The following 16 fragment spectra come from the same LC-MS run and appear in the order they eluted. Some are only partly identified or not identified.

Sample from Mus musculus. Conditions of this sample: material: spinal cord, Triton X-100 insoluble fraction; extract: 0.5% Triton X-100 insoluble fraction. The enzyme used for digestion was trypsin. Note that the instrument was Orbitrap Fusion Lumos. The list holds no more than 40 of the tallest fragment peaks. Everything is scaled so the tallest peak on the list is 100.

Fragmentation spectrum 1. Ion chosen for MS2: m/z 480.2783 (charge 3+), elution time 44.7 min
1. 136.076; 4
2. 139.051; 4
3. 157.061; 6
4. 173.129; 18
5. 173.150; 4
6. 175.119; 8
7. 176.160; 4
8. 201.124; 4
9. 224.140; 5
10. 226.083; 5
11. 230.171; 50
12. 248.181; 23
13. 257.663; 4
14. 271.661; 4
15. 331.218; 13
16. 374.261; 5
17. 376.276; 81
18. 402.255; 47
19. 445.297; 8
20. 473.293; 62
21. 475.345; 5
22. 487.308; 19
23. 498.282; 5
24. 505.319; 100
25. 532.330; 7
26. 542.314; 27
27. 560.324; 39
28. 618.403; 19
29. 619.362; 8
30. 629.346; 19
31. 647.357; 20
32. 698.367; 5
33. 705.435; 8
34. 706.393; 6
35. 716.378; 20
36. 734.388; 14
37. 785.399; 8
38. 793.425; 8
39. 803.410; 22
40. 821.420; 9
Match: [+229.1629]-TAASSSSLEK[+229.1629] - firm, 99%
Precursor error: +3.5 ppm | Explained intensity: 87% | Backbone bonds with an ion: 9 of 9 | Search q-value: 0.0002 | Observed mass: 1437.813 Da
Peak annotations: 173.13 [internal SL-CO]; 201.12 [internal SL]; 230.17 [whole tag]; 331.22 [b1]; 374.26 [a2]; 376.28 [y1]; 402.26 [b2]; 445.30 [a3]; 473.29 [b3]; 487.31 [y2-H2O]; 505.32 [y2]; 532.33 [a4]; 542.31 [b4-H2O]; 560.32 [b4]; 618.40 [y3]; 619.36 [a5]; 629.35 [b5-H2O]; 647.36 [b5]; 705.44 [y4]; 706.39 [a6]; 716.38 [b6-H2O]; 734.39 [b6]; 793.43 [a7]; 803.41 [b7-H2O]; 821.42 [b7]

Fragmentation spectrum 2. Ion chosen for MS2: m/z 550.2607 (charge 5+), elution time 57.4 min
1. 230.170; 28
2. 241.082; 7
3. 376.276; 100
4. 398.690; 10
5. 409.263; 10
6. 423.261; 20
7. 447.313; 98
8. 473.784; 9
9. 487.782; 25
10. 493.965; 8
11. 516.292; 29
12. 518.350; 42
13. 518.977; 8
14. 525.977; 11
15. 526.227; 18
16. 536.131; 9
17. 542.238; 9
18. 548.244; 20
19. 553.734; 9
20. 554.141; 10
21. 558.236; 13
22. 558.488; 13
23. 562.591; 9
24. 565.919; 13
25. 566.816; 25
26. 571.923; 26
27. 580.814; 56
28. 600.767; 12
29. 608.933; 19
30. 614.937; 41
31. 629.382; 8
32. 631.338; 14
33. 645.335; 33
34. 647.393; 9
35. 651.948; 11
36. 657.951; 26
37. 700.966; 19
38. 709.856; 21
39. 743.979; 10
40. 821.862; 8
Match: [+229.1629]-EK[+229.1629]EEGEEEEGAEEEEAAK[+229.1629] with a calcium ion in place of two protons (+37.947 Da) (unlocalised) - good, 90%
Protein's organism: Mus musculus | Observed mass: 2746.267 Da
Peak annotations: 230.17 [whole tag]; 376.28 [y1]; 423.26 [b3 2+]; 447.31 [y2]; 487.78 [b4 2+]; 516.29 [b5 2+]; 518.35 [y3]; 580.81 [b6 2+]; 629.38 [y4-H2O]; 645.34 [b7 2+]; 647.39 [y4]; 709.86 [b8 2+]; 821.86 [b10 2+]

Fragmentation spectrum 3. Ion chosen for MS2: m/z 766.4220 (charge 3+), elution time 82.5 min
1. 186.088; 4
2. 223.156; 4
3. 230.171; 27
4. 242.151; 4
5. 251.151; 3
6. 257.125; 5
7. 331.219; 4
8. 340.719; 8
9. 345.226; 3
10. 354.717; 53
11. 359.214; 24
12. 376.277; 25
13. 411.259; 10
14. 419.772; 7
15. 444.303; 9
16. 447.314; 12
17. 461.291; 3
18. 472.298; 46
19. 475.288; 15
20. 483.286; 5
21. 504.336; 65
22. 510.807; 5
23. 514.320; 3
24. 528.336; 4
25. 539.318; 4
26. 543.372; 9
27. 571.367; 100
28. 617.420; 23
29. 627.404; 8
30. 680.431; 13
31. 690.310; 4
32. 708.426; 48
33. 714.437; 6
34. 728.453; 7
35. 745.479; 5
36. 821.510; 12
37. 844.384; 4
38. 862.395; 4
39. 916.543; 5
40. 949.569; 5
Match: unidentified
Observed mass: 2296.244 Da

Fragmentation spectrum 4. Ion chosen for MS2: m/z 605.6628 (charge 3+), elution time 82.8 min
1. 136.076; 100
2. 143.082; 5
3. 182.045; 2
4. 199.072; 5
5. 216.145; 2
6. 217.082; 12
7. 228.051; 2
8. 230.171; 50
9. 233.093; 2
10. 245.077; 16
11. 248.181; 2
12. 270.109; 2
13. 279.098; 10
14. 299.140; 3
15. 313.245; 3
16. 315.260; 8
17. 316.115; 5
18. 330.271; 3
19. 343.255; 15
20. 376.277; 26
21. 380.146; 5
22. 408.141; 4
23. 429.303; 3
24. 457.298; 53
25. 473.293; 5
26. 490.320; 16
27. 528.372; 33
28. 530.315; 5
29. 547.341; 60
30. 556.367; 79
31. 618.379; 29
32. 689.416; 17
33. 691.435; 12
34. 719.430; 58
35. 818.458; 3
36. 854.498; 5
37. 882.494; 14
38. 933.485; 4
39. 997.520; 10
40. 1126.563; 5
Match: [+229.1629]-INVYYN[+0.9840]EAAGNK[+229.1629] - firm, 99%
Precursor error: +2.7 ppm | Explained intensity: 95% | Backbone bonds with an ion: 11 of 11 | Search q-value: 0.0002 | Protein's organism: Mus musculus | Observed mass: 1813.967 Da
Peak annotations: 136.08 [imm. Y]; 143.08 [internal AA]; 217.08 [internal N[+0.9840]E-CO]; 230.17 [whole tag]; 245.08 [internal N[+0.9840]E]; 279.10 [internal YN[+0.9840]]; 315.26 [a1]; 316.12 [internal N[+0.9840]EA]; 343.26 [b1]; 376.28 [y1]; 408.14 [internal YN[+0.9840]E]; 429.30 [a2]; 457.30 [b2]; 473.29 [y2-NH3]; 490.32 [y2]; 528.37 [a3]; 530.32 [y3-NH3]; 547.34 [y3]; 556.37 [b3]; 618.38 [y4]; 689.42 [y5]; 691.44 [a4]; 719.43 [b4]; 818.46 [y6]; 854.50 [a5]; 882.49 [b5]; 933.49 [y7]; 997.52 [b6]; 1126.56 [b7]

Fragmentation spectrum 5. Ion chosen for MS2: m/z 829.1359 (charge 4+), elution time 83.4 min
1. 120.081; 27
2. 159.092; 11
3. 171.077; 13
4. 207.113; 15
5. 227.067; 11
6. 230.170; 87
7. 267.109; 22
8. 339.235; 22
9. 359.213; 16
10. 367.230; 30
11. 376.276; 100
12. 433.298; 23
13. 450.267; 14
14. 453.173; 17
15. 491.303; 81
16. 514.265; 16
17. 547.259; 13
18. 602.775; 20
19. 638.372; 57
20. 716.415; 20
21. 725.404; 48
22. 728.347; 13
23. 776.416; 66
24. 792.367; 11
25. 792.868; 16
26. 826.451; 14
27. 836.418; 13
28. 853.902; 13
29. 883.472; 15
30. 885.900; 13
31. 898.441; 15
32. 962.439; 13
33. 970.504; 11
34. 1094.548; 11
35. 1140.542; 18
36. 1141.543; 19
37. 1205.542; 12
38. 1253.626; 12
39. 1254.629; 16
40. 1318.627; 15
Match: [+229.1629]-HM[+15.9949]WFDNQIHEADTTEDQSGTSFDK[+229.1629] - firm, 98%
Precursor error: +3.3 ppm | Explained intensity: 73% | Backbone bonds with an ion: 12 of 23 | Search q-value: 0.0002 | Protein's organism: Mus musculus | Observed mass: 3312.514 Da
Peak annotations: 120.08 [imm. F]; 159.09 [imm. W]; 230.17 [whole tag]; 267.11 [internal HE]; 339.24 [a1]; 367.23 [b1]; 376.28 [y1]; 450.27 [b2-CH4SO]; 453.17 [internal HEAD]; 491.30 [y2]; 514.27 [b2]; 602.78 [b7 2+]; 638.37 [y3]; 725.40 [y4]; 792.37 [b10 2+]; 792.87 [b10 2+ 13C]; 826.45 [y5]; 883.47 [y6]; 898.44 [b5-CH4SO]; 962.44 [b5]; 970.50 [y7]; 1140.54 [b7-CH4SO]; 1141.54 [b7-CH4SO 13C]; 1253.63 [b8-CH4SO]; 1254.63 [b8-CH4SO 13C]

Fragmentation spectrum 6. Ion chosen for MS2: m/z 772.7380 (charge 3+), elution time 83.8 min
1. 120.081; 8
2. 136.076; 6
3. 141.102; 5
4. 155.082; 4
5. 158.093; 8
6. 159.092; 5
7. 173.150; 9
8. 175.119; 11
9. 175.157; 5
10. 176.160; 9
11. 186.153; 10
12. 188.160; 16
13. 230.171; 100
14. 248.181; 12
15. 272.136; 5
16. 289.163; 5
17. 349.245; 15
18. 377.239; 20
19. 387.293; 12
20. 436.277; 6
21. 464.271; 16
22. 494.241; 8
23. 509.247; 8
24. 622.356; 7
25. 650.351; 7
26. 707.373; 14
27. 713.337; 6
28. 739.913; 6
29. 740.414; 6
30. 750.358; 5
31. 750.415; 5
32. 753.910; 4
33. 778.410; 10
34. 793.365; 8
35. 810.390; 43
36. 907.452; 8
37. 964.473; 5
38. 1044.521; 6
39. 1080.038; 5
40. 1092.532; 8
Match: [+229.1629]-FSWGAE[+57.0215]GQK[+229.1629]PGFGYGGR - tentative, 55%
Observed mass: 2315.192 Da
Peak annotations: 120.08 [imm. F]; 136.08 [imm. Y]; 155.08 [internal PG]; 158.09 [y1-NH3]; 159.09 [imm. W]; 175.12 [y1]; 230.17 [whole tag]; 272.14 [y3-NH3]; 289.16 [y3]; 349.25 [a1]; 377.24 [b1]; 436.28 [a2]; 464.27 [b2]; 509.25 [y5]; 622.36 [a3]; 650.35 [b3]; 707.37 [b4]; 713.34 [y7]; 750.42 [a5]; 753.91 [b9 2+]; 778.41 [b5]; 793.37 [y8-NH3]; 810.39 [y8]; 964.47 [b6]

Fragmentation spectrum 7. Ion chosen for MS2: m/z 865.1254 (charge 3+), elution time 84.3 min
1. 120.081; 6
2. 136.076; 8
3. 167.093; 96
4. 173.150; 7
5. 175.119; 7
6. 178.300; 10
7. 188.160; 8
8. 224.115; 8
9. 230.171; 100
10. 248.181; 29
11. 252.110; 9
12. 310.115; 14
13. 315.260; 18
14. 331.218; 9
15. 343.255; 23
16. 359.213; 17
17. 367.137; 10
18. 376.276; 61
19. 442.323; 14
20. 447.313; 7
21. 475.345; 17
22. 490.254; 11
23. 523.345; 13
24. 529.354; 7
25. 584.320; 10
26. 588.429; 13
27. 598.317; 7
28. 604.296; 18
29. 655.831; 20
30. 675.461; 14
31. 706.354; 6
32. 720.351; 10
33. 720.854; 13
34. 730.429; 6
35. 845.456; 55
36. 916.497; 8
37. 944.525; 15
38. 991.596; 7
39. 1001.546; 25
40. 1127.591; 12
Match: [+229.1629]-IVSSNDVGH[+57.0215]DEYSTQSLVK[+229.1629] - good, 90%
Precursor error: +4.1 ppm | Explained intensity: 63% | Backbone bonds with an ion: 15 of 18 | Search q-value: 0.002 | Protein's organism: Mus musculus | Observed mass: 2592.354 Da
Peak annotations: 136.08 [imm. Y]; 224.12 [internal GH[+57.0215]-CO]; 230.17 [whole tag]; 252.11 [internal GH[+57.0215]]; 310.12 [internal H[+57.0215]D]; 315.26 [a1]; 343.26 [b1]; 367.14 [internal GH[+57.0215]D]; 376.28 [y1]; 442.32 [b2]; 475.35 [y2]; 529.35 [b3]; 588.43 [y3]; 598.32 [b9 2+]; 655.83 [b10 2+]; 675.46 [y4]; 720.35 [b11 2+]; 720.85 [b11 2+ 13C]; 730.43 [b5]; 845.46 [b6]; 944.53 [b7]; 991.60 [y7]; 1001.55 [b8]

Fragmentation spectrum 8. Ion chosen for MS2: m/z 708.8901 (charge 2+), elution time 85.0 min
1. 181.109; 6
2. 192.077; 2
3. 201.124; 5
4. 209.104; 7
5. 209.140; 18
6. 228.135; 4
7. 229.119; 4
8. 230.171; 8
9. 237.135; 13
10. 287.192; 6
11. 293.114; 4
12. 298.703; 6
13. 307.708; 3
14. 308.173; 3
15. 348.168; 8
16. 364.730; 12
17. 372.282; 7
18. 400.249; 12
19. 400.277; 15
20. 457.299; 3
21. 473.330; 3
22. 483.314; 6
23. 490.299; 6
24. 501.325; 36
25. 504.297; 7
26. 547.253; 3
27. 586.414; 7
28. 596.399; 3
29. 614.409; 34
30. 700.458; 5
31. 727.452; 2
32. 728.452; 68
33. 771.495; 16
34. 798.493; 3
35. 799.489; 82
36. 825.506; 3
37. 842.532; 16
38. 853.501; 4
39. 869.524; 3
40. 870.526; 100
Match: [+229.1629]-GITINAAHVEY - firm, 99%
Precursor error: +3.2 ppm | Explained intensity: 89% | Backbone bonds with an ion: 8 of 10 | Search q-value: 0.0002 | Protein's organism: Mus musculus | Observed mass: 1415.766 Da
Peak annotations: 181.11 [internal AH-CO]; 201.12 [internal VE-CO]; 209.10 [internal AH]; 209.14 [internal HV-CO]; 228.14 [internal IN]; 229.12 [internal VE]; 230.17 [whole tag]; 237.14 [internal HV]; 287.19 [b1]; 293.11 [y2-H2O]; 308.17 [internal AHV]; 372.28 [a2]; 400.28 [b2]; 473.33 [a3]; 483.31 [b3-H2O]; 501.33 [b3]; 504.30 [b8 2+]; 547.25 [y4]; 586.41 [a4]; 596.40 [b4-H2O]; 614.41 [b4]; 700.46 [a5]; 728.45 [b5]; 771.50 [a6]; 799.49 [b6]; 842.53 [a7]; 853.50 [b7-NH3]; 870.53 [b7]

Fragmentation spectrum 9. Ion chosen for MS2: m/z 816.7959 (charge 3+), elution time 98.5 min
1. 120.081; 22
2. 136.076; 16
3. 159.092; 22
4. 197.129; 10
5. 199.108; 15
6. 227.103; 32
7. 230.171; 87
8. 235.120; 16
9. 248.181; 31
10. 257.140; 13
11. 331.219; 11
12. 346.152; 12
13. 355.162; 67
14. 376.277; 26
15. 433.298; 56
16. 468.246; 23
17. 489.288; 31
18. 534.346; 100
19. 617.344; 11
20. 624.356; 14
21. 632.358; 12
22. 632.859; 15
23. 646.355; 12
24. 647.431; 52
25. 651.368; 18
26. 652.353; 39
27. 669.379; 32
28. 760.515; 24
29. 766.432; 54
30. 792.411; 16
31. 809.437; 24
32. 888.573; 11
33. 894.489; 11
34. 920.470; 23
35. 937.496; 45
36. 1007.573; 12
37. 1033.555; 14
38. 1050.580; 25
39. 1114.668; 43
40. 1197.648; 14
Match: [+229.1629]-TGTYR[+0.9840]QLFHPEQLITGK[+229.1629] - good, 90%
Precursor error: +3.3 ppm | Explained intensity: 76% | Backbone bonds with an ion: 14 of 16 | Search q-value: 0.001 | Observed mass: 2447.366 Da
Peak annotations: 120.08 [imm. F]; 136.08 [imm. Y]; 199.11 [internal PE-CO]; 227.10 [internal PE]; 230.17 [whole tag]; 235.12 [internal HP]; 331.22 [b1]; 355.16 [internal PEQ]; 376.28 [y1]; 433.30 [y2]; 468.25 [internal PEQL]; 489.29 [b3]; 534.35 [y3]; 624.36 [a4]; 647.43 [y4]; 652.35 [b4]; 760.52 [y5]; 792.41 [b5-NH3]; 809.44 [b5]; 888.57 [y6]; 920.47 [b6-NH3]; 937.50 [b6]; 1033.56 [b7-NH3]; 1050.58 [b7]; 1114.67 [y8]; 1197.65 [b8]

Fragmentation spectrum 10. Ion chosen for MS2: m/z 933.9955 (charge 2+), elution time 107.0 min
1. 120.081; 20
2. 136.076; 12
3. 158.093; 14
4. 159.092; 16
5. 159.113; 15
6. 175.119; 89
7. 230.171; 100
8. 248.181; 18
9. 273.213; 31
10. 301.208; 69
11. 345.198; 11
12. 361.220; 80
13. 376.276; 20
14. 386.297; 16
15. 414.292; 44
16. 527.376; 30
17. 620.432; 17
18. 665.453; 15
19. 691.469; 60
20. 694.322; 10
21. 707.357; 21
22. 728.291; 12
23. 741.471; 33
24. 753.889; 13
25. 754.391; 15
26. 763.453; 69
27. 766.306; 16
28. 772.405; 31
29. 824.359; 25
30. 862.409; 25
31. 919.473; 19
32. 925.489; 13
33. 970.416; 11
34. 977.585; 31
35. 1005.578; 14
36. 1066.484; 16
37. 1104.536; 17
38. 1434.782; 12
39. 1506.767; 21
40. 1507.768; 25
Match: [+229.1629]-AILVDLEPGTMDSVR and a sodium ion in place of a proton (+21.982 Da), position not fixed by the fragments - good, 90%
Observed mass: 1865.976 Da
Peak annotations: 158.09 [y1-NH3]; 175.12 [y1]; 230.17 [whole tag]; 273.21 [a1]; 301.21 [b1]; 361.22 [y3]; 386.30 [a2]; 414.29 [b2]; 527.38 [b3]; 741.47 [b5]; 862.41 [y8]; 925.49 [parent-NH3 2+]; 977.59 [a7]; 1005.58 [b7]; 1506.77 [b12]; 1507.77 [b12 13C]

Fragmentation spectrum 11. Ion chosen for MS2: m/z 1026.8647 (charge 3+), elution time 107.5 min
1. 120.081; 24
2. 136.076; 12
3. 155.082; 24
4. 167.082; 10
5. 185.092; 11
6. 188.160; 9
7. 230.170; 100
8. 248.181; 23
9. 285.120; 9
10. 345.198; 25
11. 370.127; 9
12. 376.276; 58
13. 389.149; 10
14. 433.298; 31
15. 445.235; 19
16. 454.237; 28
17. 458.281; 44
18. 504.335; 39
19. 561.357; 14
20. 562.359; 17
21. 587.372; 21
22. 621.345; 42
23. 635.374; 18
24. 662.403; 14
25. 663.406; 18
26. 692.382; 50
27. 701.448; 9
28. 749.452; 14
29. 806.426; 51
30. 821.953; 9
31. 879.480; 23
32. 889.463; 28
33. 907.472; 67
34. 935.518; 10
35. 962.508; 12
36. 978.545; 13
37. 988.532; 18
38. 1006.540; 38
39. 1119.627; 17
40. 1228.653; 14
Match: [+229.1629]-DLYANTVLSGGTTMYP[+15.9949]GIADRMQK[+229.1629] as its M+2 isotope - tentative, 55% / [+229.1629]-DLYANTVLSGGTTM[+15.9949]YPGIADRMQK[+229.1629] as its M+2 isotope - speculative, 15% / [+229.1629]-DLYANTVLSGGTTM[+15.9949]YPGLADRMQK[+229.1629] as its M+2 isotope - speculative, 15%
Observed mass: 3077.572 Da (M+2 peak)
Peak annotations for the leading candidate: 136.08 [imm. Y]; 230.17 [whole tag]; 345.20 [b1]; 376.28 [y1]; 458.28 [b2]; 504.34 [y2]; 621.35 [b3]; 635.37 [y3]; 692.38 [b4]; 806.43 [b5]; 879.48 [a6]; 889.46 [b6-H2O]; 907.47 [b6]; 978.55 [a7]; 988.53 [b7-H2O]; 1006.54 [b7]; 1119.63 [b8]

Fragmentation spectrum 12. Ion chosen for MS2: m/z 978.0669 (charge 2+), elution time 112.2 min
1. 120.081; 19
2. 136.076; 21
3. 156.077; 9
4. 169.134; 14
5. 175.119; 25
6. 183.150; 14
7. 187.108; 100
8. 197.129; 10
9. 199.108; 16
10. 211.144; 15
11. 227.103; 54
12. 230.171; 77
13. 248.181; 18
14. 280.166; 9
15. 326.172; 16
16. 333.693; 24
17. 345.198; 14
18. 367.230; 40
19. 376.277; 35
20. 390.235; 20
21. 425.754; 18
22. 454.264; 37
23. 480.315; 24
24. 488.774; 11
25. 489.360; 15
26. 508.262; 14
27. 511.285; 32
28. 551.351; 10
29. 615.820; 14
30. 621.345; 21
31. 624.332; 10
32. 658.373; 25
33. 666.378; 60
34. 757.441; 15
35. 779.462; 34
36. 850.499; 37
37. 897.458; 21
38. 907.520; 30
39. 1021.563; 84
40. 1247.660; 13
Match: [+229.1629]-HIADLAGNPEVILPVPA - firm, 99%
Precursor error: +5.2 ppm | Explained intensity: 66% | Backbone bonds with an ion: 10 of 16 | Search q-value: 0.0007 | Observed mass: 1954.119 Da
Peak annotations: 169.13 [internal PV-CO]; 183.15 [internal LP-CO]; 187.11 [y2]; 197.13 [internal PV]; 199.11 [internal PE-CO]; 211.14 [internal LP]; 227.10 [internal PE]; 230.17 [whole tag]; 326.17 [internal PEV]; 367.23 [b1]; 480.32 [b2]; 511.29 [b8 2+]; 551.35 [b3]; 615.82 [b10-NH3 2+]; 624.33 [b10 2+]; 666.38 [b4]; 779.46 [b5]; 850.50 [b6]; 907.52 [b7]; 1021.56 [b8]; 1247.66 [b10]

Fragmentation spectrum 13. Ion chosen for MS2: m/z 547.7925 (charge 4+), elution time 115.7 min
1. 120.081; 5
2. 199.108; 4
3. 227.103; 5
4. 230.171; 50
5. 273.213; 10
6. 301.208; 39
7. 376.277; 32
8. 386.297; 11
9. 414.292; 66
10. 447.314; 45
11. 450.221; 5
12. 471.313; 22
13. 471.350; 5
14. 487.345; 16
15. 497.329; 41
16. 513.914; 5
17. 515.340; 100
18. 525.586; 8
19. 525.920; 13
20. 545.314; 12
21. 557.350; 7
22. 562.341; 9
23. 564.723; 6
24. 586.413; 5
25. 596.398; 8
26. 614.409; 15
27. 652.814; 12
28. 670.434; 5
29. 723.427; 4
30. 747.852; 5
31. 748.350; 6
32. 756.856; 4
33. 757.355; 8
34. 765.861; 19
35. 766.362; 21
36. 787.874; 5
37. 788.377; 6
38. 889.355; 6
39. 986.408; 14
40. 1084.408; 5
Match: [+229.1629]-ALTVPELTQQMFDAK[+229.1629], carrying a calcium ion in place of two protons (+37.947 Da) at an undetermined site - tentative, 40%
Observed mass: 2187.141 Da
Peak annotations: 120.08 [imm. F]; 199.11 [internal PE-CO]; 227.10 [internal PE]; 230.17 [whole tag]; 273.21 [a1]; 301.21 [b1]; 376.28 [y1]; 386.30 [a2]; 414.29 [b2]; 447.31 [y2]; 487.35 [a3]; 497.33 [b3-H2O]; 515.34 [b3]; 586.41 [a4]; 596.40 [b4-H2O]; 614.41 [b4]; 787.87 [y11 2+]; 788.38 [y11 2+ 13C]

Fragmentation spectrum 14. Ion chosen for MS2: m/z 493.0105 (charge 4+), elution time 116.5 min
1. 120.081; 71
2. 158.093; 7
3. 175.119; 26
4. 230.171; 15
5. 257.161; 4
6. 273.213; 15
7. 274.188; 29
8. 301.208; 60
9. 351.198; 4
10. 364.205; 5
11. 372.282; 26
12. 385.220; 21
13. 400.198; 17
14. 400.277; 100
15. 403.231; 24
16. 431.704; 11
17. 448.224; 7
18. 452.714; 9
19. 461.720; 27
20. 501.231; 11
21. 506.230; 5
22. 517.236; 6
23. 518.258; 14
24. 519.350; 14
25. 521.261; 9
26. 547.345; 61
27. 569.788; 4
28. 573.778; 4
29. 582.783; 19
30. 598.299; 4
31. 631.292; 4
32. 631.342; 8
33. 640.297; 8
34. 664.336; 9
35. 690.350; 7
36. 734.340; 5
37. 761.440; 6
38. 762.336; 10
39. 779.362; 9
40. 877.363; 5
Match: [+229.1629]-AVFVDLEPTVIDEVR with a calcium ion in place of two protons (+37.947 Da) (unlocalised) - good, 90%
Observed mass: 1968.013 Da
Peak annotations: 120.08 [imm. F]; 158.09 [y1-NH3]; 175.12 [y1]; 230.17 [whole tag]; 257.16 [y2-NH3]; 273.21 [a1]; 274.19 [y2]; 301.21 [b1]; 372.28 [a2]; 385.22 [y3-H2O]; 400.28 [b2]; 403.23 [y3]; 501.23 [y4-NH3]; 518.26 [y4]; 519.35 [a3]; 547.35 [b3]; 631.34 [y5]

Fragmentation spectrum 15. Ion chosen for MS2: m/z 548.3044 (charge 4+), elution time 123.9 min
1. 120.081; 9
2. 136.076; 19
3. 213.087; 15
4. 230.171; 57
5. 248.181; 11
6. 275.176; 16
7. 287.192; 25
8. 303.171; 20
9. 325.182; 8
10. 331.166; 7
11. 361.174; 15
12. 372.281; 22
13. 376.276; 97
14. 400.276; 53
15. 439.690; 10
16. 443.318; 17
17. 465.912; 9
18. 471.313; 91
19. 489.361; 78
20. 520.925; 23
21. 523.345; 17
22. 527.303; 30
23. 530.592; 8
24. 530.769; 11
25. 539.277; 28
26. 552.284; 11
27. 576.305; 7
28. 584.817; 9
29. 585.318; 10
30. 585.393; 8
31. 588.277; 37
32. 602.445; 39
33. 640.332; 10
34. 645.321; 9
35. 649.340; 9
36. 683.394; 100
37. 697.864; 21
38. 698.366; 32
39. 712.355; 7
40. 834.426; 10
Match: no confident match
Observed mass: 2189.188 Da

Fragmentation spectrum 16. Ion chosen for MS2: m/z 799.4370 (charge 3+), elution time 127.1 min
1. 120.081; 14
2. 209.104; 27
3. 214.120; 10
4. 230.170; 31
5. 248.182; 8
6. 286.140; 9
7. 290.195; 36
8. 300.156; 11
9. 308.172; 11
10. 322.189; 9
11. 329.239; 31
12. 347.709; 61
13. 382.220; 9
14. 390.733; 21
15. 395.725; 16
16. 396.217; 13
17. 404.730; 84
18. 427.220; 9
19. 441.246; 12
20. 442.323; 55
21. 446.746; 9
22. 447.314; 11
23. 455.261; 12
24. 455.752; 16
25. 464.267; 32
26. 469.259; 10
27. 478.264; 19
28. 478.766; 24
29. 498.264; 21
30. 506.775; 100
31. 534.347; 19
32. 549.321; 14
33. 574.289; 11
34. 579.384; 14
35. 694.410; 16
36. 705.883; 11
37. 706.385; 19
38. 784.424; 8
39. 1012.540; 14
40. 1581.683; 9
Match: [+229.1629]-VIHDNFGIVEGLMTTVHAIT - good, 90%
Precursor error: +5.0 ppm | Explained intensity: 72% | Backbone bonds with an ion: 9 of 19 | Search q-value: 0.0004 | Observed mass: 2395.289 Da
Peak annotations: 120.08 [imm. F]; 209.10 [internal HA]; 230.17 [whole tag]; 286.14 [internal VEG]; 290.20 [b3 2+]; 300.16 [internal EGL]; 308.17 [internal VHA]; 322.19 [internal HAI]; 329.24 [b1]; 347.71 [b4 2+]; 395.73 [b5-H2O 2+]; 396.22 [b5-NH3 2+]; 404.73 [b5 2+]; 441.25 [y4]; 442.32 [b2]; 469.26 [b6-H2O 2+]; 478.26 [b6 2+]; 498.26 [b7-NH3 2+]; 506.78 [b7 2+]; 579.38 [b3]; 694.41 [b4]; 705.88 [b11 2+]; 1012.54 [b7]